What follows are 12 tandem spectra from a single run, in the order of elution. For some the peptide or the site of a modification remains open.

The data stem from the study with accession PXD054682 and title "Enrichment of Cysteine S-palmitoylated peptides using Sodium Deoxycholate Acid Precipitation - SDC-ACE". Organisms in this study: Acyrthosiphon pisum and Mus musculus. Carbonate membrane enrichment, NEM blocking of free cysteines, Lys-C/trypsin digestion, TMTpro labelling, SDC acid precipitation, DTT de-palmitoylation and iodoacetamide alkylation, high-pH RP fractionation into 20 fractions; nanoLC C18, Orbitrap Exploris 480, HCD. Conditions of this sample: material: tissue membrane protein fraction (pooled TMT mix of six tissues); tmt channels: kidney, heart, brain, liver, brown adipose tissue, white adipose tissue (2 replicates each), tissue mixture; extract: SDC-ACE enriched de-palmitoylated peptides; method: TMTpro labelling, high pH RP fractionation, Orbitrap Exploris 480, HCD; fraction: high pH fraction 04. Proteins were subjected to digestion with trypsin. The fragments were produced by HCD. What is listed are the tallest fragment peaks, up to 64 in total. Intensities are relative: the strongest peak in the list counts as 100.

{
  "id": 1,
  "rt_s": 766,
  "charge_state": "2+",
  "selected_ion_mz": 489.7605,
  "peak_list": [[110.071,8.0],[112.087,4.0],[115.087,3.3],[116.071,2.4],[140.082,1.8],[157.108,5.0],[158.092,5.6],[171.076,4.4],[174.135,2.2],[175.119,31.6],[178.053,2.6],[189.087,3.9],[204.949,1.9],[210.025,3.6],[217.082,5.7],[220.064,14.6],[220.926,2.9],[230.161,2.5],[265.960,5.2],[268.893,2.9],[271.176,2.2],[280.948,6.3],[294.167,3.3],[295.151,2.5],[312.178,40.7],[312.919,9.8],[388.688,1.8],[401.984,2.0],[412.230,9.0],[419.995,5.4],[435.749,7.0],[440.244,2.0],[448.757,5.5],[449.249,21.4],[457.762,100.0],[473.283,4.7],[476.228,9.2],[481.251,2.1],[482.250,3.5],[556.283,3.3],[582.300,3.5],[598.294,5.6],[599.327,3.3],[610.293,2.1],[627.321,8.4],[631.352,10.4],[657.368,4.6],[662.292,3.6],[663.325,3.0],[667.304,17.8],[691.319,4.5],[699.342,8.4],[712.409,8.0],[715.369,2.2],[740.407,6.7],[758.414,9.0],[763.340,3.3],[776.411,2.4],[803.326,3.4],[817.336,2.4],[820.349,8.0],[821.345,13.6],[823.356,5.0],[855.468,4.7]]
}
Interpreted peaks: immonium R-17 112.087, y(1)-18 157.108, y(1)-17 158.092, y(1) 175.119, a(2) 230.161, y(2)-17 271.176, prec-64(2+) 457.762, y(4) 473.283, prec-17(2+) 481.251, b(5)-64 556.283, b(6)-64 627.321, y(6)-64 657.368, a(6) 663.325, b(6) 691.319, b(7)-64 740.407, y(7)-64 758.414
Proposed peptide: RTM[Oxidation]TNALR, probability 60%
Measured neutral mass: 977.506 Da

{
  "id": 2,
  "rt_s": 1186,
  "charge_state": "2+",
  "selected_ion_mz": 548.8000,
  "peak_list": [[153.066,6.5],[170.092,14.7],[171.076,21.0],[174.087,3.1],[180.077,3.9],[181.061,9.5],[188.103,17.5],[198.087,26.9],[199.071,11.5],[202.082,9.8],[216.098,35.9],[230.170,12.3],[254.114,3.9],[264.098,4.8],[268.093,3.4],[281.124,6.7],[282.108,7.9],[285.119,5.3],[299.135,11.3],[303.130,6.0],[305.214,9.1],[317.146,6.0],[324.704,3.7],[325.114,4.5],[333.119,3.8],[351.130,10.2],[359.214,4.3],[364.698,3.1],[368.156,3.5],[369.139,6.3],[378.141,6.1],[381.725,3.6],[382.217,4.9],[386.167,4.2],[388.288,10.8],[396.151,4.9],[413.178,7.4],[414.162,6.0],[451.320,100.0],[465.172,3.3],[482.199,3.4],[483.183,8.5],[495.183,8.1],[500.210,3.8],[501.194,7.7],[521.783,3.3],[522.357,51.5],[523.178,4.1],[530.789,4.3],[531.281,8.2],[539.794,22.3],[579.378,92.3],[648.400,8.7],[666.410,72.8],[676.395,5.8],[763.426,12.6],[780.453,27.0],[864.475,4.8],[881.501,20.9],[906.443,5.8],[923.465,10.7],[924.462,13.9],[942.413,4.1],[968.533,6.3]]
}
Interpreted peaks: internal NS-28 174.087, a(2) 188.103, b(2)-18 198.087, b(2)-17 199.071, internal NS 202.082, b(2) 216.098, internal STN-18 285.119, b(3)-18 299.135, internal STN 303.130, tag ion 305.214, b(3) 317.146, y(4)-18(2+) 324.704, y(5)-18(2+) 381.725, y(5)-17(2+) 382.217, b(4)-18 413.178, b(4)-17 414.162, y(1) 451.320, b(5)-18 500.210, b(5)-17 501.194, y(2) 522.357, prec-18(2+) 539.794, y(3) 579.378, y(4)-18 648.400, y(4) 666.410, y(5)-17 763.426, y(5) 780.453, y(6)-17 864.475, y(6) 881.501, y(7) 968.533
Proposed peptide: QSTNSGAK[TMTpro], probability 99%
Formula: C38[13C]7H78N12[15N]2O17
Matched intensity: 71%
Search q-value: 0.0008
Measured neutral mass: 1095.585 Da
Residues the ladder does not order: none

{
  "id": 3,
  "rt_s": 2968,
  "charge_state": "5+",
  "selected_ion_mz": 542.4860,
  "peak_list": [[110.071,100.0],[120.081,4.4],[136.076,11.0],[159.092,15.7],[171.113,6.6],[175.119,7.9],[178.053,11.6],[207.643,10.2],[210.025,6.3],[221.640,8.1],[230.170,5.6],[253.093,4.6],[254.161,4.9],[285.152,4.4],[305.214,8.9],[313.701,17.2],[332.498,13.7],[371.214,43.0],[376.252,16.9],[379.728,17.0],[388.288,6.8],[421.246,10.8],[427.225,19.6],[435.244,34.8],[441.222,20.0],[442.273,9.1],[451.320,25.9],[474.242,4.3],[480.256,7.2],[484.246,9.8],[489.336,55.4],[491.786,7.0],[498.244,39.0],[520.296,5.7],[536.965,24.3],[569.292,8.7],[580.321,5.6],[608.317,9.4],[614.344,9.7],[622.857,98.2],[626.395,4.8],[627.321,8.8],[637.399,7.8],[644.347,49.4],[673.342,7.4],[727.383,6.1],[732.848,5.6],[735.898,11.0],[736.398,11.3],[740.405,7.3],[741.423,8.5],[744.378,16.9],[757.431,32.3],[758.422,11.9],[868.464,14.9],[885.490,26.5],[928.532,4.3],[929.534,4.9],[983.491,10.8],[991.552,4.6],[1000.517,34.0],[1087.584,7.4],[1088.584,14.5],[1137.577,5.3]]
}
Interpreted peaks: immonium H 110.071, immonium W 159.092, b(1)(2+) 221.640, tag ion 305.214, b(6)(3+) 332.498, b(5)(2+) 441.222, b(1) 442.273, y(1) 451.320, internal PRPE 480.256, b(6)(2+) 498.244, internal PRPEQ 608.317, y(7)-17(2+) 614.344, y(7)(2+) 622.857, y(2) 637.399, b(3) 673.342, b(11)(2+) 732.848, b(4) 744.378, y(10)(2+) 758.422, y(5) 991.552
Proposed peptide: [TMTpro]-HAC[Carbamidomethyl]AHNPTGVDPRPEQWK[TMTpro], probability 99%
Formula: C106[13C]14H184N32[15N]4O33S
Matched intensity: 40%
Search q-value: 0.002
Measured neutral mass: 2707.394 Da
Residues the ladder does not order: A2-C3, P7-T8, G9-D11, P12-R13, P14-Q16

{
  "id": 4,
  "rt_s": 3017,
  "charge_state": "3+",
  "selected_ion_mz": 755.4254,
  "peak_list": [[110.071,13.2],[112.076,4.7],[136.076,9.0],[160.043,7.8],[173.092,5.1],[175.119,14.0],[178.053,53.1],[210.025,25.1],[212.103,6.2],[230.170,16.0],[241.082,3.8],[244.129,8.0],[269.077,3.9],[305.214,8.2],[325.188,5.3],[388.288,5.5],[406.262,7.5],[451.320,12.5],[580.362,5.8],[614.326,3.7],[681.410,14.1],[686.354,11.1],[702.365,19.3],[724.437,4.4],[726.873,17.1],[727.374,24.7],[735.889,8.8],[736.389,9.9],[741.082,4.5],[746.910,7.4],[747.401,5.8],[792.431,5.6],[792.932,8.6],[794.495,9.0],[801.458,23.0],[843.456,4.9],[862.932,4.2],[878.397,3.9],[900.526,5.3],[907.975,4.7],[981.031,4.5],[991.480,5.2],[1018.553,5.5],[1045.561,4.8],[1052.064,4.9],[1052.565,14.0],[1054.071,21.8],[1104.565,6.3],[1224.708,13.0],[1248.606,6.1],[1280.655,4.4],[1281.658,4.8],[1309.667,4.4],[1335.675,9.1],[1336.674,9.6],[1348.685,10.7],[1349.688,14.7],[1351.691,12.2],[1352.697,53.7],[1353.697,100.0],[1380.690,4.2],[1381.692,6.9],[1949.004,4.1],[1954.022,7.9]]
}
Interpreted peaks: immonium Y 136.076, tag ion 305.214, y(1) 451.320, y(2) 580.362, y(3) 681.410, b(9)(2+) 686.354, b(10)-17(2+) 727.374, b(10)(2+) 735.889, b(10)(2+) M+1 736.389, b(11)(2+) 792.431, b(11)(2+) M+1 792.932, y(4) 794.495, b(9)-18 1353.697
Proposed peptide: YRC[Carbamidomethyl]EK[TMTpro]GTTAVLTEK[TMTpro], probability 85%
Formula: C86[13C]14H168N22[15N]4O30S
Matched intensity: 30%
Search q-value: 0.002
Measured neutral mass: 2263.254 Da
Residues the ladder does not order: Y1-A9

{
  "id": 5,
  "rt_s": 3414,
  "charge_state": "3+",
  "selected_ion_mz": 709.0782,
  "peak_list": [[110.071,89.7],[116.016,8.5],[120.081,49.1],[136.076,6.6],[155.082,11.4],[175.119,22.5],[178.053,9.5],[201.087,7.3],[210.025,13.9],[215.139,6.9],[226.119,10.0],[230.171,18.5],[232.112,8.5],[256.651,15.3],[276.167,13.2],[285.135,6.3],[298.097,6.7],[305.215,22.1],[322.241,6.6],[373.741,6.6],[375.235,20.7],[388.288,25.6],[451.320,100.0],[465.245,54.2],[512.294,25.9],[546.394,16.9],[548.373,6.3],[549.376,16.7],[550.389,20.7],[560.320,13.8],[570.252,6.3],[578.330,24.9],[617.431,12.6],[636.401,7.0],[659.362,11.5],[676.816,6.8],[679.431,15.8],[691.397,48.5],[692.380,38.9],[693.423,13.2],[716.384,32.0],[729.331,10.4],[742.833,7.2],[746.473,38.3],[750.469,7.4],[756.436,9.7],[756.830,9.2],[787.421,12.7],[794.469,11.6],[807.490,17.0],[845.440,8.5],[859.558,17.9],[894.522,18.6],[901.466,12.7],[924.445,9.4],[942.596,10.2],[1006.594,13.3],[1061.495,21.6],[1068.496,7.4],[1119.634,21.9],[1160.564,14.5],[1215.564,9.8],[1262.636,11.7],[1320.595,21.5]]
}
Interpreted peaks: internal PGA 226.119, tag ion 305.215, b(4)(2+) 373.741, y(1) 451.320, b(2) 546.394, y(2) 550.389, y(9)(2+) 560.320, b(3) 617.431, y(3) 679.431, b(4) 746.473, y(4) 750.469, y(5) 807.490, b(5) 859.558, y(6) 894.522, b(6)-64 942.596, b(6) 1006.594, y(9) 1119.634
Proposed peptide: K[TMTpro]IAELM[Oxidation]PGASGAEVK[TMTpro], probability 98%
Formula: C81[13C]14H163N19[15N]4O28S
Matched intensity: 31%
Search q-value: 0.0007
Measured neutral mass: 2124.213 Da
Residues the ladder does not order: K1-I2, P7-A9

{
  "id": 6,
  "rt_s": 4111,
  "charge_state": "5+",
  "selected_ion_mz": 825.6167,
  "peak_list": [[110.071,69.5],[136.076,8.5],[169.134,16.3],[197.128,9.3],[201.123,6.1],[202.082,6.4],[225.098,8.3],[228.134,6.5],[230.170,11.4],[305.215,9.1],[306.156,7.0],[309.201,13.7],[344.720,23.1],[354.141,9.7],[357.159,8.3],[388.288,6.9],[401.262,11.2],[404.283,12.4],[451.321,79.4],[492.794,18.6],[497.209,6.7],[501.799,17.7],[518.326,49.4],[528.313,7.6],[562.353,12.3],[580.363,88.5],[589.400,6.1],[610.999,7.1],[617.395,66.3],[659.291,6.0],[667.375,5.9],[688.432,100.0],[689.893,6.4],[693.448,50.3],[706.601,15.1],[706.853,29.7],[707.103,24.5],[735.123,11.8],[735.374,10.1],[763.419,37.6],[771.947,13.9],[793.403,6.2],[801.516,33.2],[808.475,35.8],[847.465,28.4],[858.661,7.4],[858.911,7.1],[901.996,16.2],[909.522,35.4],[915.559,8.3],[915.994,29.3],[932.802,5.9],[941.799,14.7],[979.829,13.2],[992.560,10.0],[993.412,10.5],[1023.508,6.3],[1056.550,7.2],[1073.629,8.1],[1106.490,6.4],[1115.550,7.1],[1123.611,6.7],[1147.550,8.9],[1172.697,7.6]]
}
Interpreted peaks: immonium H 110.071, internal PV-28 169.134, internal PV 197.128, internal NS 202.082, internal SH 225.098, internal LN 228.134, tag ion 305.215, internal PAH 306.156, internal SHE 354.141, internal PVC[Carbamidomethyl] 357.159, b(1) 404.283, y(1) 451.321, b(2) 518.326, y(2)-18 562.353, y(2) 580.363, a(3) 589.400, b(15)(3+) 610.999, b(3) 617.395, b(4) 688.432, b(11)-18(2+) 689.893, y(3) 693.448, y(9)-17(2+) 706.853, b(12)(2+) 763.419, b(5) 801.516, y(4) 808.475, b(14)(2+) 847.465, y(5) 909.522, b(6) 915.559, b(15)(2+) 915.994, b(24)(3+) 941.799, y(6)-64 992.560, y(6) 1056.550, b(8) 1073.629, b(9) 1172.697
Proposed peptide: [TMTpro]-VNVALNSAVSHEPAHPVC[Carbamidomethyl]PESHGEIMM[Oxidation]TDLEK[TMTpro] picked at isotope +1, probability 70% / [TMTpro]-VNVALNSAVSHEPAHPVC[Carbamidomethyl]PESHGEIM[Oxidation]MTDLEK[TMTpro] picked at isotope +1, probability 25%
Measured neutral mass: 4123.047 Da (M+1 peak)

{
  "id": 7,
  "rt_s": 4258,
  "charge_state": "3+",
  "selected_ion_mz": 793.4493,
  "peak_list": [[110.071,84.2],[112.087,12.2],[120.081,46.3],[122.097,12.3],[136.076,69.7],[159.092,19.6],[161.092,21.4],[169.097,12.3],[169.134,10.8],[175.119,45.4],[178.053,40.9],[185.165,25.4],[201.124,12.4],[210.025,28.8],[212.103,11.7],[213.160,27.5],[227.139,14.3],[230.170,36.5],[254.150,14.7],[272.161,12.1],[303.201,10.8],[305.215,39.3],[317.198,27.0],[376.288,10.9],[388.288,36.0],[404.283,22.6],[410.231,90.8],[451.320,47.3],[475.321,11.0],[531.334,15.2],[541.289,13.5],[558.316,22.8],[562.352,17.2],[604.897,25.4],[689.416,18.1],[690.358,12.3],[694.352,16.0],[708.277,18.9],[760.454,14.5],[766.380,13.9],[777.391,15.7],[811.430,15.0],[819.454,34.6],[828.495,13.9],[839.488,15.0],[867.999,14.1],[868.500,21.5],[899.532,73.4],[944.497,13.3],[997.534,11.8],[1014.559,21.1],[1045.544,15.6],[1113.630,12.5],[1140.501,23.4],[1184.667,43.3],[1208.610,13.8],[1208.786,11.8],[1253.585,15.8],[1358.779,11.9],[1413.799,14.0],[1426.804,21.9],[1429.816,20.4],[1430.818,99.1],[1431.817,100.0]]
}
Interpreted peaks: b(3)-18 254.150, b(3) 272.161, tag ion 305.215, y(1) 451.320, y(5)(2+) 604.897, y(10)(2+) 839.488, y(11)(2+) 867.999, y(11)(2+) M+1 868.500, y(5) 1208.786
Proposed peptide: ASLC[Carbamidomethyl]VLGPGDEAPLDK[TMTpro]K[TMTpro], probability 80%
Measured neutral mass: 2377.326 Da

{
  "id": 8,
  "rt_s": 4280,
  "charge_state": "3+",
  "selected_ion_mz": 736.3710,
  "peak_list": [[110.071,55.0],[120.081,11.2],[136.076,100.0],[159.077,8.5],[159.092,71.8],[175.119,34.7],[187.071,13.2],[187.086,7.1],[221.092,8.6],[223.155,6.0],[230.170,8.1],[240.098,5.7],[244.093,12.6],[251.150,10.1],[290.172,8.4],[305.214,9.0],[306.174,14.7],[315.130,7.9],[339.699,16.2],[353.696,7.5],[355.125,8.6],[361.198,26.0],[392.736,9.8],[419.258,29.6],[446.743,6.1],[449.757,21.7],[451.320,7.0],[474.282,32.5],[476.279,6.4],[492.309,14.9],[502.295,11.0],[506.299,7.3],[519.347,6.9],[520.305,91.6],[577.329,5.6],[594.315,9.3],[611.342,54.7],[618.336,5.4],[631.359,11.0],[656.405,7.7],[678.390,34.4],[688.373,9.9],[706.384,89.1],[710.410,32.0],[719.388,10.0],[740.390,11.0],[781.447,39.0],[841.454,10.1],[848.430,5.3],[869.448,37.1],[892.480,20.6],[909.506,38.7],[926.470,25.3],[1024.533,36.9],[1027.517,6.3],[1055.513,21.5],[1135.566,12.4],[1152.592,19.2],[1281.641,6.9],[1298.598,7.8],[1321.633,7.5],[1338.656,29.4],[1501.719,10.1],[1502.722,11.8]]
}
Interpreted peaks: immonium H 110.071, immonium Y 136.076, internal GE-28 159.077, immonium W 159.092, y(1) 175.119, internal GE 187.071, internal YG 221.092, internal HL-28 223.155, internal QD 244.093, internal HL 251.150, tag ion 305.214, y(4)(2+) 306.174, internal GEQ 315.130, y(2) 361.198, b(1) 419.258, y(7)-17(2+) 446.743, y(3) 474.282, a(2) 492.309, b(2)-18 502.295, b(2) 520.305, y(4)-17 594.315, y(4) 611.342, a(3) 678.390, b(3)-18 688.373, b(3) 706.384, y(5) 710.410, y(6) 781.447, a(4) 841.454, b(4) 869.448, y(7)-17 892.480, y(7) 909.506, b(5) 926.470, y(8) 1024.533, a(6) 1027.517, b(6) 1055.513, y(9)-17 1135.566, y(9) 1152.592, y(10) 1281.641, b(8) 1298.598, y(11)-17 1321.633, y(11) 1338.656, y(12) 1501.719, y(12) M+1 1502.722
Proposed peptide: [TMTpro]-NTWYGEQDQAVHLWR, probability 99%
Formula: C94[13C]7H144N26[15N]2O28
Matched intensity: 86%
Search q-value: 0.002
Measured neutral mass: 2206.091 Da
Residues the ladder does not order: none

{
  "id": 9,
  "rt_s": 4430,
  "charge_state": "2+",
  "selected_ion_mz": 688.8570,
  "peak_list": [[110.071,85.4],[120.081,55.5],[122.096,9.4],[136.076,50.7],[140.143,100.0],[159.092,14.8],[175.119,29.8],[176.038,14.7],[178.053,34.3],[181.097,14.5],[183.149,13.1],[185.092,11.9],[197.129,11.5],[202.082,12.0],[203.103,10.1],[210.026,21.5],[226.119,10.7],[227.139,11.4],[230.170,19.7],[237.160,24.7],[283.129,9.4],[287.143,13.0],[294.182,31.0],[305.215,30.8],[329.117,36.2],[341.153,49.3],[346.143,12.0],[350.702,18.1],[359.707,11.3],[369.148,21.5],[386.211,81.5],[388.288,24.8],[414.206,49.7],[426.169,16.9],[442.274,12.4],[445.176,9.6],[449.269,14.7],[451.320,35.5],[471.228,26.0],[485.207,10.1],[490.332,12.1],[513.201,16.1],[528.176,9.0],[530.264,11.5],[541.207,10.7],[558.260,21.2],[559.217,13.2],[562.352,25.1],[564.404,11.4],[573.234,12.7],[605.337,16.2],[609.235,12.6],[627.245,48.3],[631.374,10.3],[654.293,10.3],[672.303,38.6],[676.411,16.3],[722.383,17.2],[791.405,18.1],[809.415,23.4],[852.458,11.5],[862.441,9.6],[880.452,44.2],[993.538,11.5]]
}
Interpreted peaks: immonium Y 136.076, y(2) 283.129, tag ion 305.215, b(2) 449.269, b(3) 562.352, b(4) 722.383, b(5)-18 791.405, b(5) 809.415, a(6) 852.458, b(6)-18 862.441, b(6) 880.452, b(7) 993.538
Proposed peptide: [TMTpro]-SGLC[Carbamidomethyl]SALTTY, probability 90%
Formula: C53[13C]7H98N12[15N]2O20S
Matched intensity: 18%
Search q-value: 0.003
Measured neutral mass: 1375.699 Da
Residues the ladder does not order: S1-G2, T9-Y10

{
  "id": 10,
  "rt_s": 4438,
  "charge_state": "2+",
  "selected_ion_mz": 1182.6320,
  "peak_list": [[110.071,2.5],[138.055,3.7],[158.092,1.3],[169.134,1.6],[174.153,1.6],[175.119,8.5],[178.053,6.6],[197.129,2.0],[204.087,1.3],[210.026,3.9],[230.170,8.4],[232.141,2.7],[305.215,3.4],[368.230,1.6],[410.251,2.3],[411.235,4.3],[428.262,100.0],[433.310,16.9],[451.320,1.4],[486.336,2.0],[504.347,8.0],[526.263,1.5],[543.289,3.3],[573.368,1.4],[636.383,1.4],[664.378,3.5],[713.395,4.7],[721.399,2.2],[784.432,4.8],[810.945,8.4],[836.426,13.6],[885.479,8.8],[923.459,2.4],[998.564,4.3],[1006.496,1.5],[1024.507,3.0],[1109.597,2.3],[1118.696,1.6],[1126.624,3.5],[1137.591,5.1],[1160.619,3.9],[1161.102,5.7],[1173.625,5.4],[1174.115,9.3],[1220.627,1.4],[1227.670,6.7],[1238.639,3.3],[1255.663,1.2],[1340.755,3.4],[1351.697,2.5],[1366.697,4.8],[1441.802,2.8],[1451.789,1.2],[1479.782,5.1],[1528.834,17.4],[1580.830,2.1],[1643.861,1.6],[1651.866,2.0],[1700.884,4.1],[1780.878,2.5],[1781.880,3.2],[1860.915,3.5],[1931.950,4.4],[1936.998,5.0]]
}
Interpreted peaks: y(1)-17 158.092, internal PV-28 169.134, y(1) 175.119, internal PV 197.129, y(2) 232.141, tag ion 305.215, y(4)-18 410.251, y(4)-17 411.235, y(4) 428.262, b(2)-18 486.336, b(2) 504.347, y(5)-17 526.263, y(5) 543.289, a(3) 636.383, b(3) 664.378, y(7) 713.395, b(4) 721.399, y(8) 784.432, b(5) 836.426, y(9) 885.479, b(6) 923.459, y(10) 998.564, b(7)-18 1006.496, b(7) 1024.507, y(11)-17 1109.597, y(11) 1126.624, b(8) 1137.591, prec-18(2+) 1173.625, prec-17(2+) 1174.115, b(9)-18 1220.627, y(12) 1227.670, b(9) 1238.639, y(13) 1340.755, b(10) 1366.697, y(14) 1441.802, a(11) 1451.789, b(11) 1479.782, y(15) 1528.834, b(12) 1580.830, y(16) 1643.861, b(13) 1651.866, y(17) 1700.884, y(18) 1860.915, y(19) 1931.950, b(16) 1936.998
Proposed peptide: K[TMTpro]AC[Carbamidomethyl]GDSTLTQITAGLDPVGR, probability 95%
Formula: C93[13C]7H171N27[15N]2O34S
Matched intensity: 78%
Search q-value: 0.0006
Measured neutral mass: 2363.249 Da
Residues the ladder does not order: G14-L15, P17-V18

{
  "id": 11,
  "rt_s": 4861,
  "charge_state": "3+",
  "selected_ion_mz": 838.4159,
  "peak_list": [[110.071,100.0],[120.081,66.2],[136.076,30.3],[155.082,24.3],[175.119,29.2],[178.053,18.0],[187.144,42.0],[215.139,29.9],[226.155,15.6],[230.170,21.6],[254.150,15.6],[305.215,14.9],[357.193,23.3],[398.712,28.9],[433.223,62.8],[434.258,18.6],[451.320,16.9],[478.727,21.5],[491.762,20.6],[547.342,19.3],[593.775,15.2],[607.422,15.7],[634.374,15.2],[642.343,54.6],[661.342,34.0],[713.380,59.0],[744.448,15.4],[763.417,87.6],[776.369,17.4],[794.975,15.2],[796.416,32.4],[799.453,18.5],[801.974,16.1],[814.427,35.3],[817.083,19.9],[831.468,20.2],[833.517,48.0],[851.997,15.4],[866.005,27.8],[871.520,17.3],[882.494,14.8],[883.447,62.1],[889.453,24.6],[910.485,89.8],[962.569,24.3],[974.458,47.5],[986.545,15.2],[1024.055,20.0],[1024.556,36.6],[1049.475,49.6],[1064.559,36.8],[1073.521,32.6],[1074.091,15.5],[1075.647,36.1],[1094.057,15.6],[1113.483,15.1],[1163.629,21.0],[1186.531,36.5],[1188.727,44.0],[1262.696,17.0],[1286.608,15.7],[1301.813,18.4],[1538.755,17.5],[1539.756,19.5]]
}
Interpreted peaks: immonium H 110.071, immonium F 120.081, y(1) 175.119, internal PGV 254.150, tag ion 305.215, b(1) 434.258, b(2) 547.342, b(3) 634.374, y(5)-64 661.342, b(4) 763.417, y(6)-64 776.369, a(5) 882.494, y(7)-64 889.453, b(5) 910.485, b(7) 1064.559, y(8) 1113.483, b(8) 1163.629, b(9) 1262.696, y(13)-64 1538.755, y(13)-64 M+1 1539.756
Proposed peptide: [TMTpro]-EISEFPGVVHC[Carbamidomethyl]LDFQQM[Oxidation]R picked at isotope +1, probability 99%
Formula: C104[13C]7H171N27[15N]2O33S2
Matched intensity: 35%
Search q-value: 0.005
Measured neutral mass: 2512.226 Da (M+1 peak)
Residues the ladder does not order: P6-G7, C11-M17

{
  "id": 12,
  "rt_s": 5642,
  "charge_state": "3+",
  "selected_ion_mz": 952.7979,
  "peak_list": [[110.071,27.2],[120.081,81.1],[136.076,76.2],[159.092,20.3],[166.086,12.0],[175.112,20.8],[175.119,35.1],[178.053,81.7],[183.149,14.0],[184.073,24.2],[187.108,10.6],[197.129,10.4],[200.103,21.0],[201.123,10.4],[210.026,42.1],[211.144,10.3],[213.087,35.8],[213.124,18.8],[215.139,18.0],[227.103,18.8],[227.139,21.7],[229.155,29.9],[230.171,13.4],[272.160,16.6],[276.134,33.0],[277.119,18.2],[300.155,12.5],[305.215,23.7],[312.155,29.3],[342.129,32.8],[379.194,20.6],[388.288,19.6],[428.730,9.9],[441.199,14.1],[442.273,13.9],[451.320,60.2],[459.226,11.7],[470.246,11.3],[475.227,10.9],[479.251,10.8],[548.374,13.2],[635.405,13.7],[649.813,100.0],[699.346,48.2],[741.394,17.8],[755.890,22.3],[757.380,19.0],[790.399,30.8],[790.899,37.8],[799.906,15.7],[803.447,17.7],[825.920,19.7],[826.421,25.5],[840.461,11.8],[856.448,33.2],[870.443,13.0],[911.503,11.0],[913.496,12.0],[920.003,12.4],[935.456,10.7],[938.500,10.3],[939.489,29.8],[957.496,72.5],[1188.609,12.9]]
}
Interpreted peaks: immonium H 110.071, immonium F 120.081, immonium Y 136.076, y(1) 166.086, internal AQ 200.103, internal VT 201.123, internal PD 213.087, internal PE 227.103, internal LSA 272.160, y(2)-18 276.134, y(2)-17 277.119, tag ion 305.215, internal PDV 312.155, internal PED 342.129, b(4)(2+) 379.194, b(5)(2+) 428.730, internal PEDV 441.199, b(1) 442.273, internal PDVF 459.226, b(6)-18(2+) 470.246, b(6)(2+) 479.251, b(9)(2+) 649.813, b(10)(2+) 699.346, b(11)(2+) 755.890, b(4) 757.380, b(12)-18(2+) 790.399, b(12)-18(2+) M+1 790.899, b(13)-18(2+) 825.920, b(13)-18(2+) M+1 826.421, b(5) 856.448, b(14)(2+) 870.443, b(6)-18 939.489, b(6) 957.496
Proposed peptide: [TMTpro]-HGEEVTPEDVLSAAMYPDVFAQF, probability 90%
Formula: C123[13C]7H191N27[15N]2O41S
Matched intensity: 61%
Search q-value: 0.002
Measured neutral mass: 2855.372 Da
Residues the ladder does not order: G2-E4, P7-D9, S12-A14, M15-Q22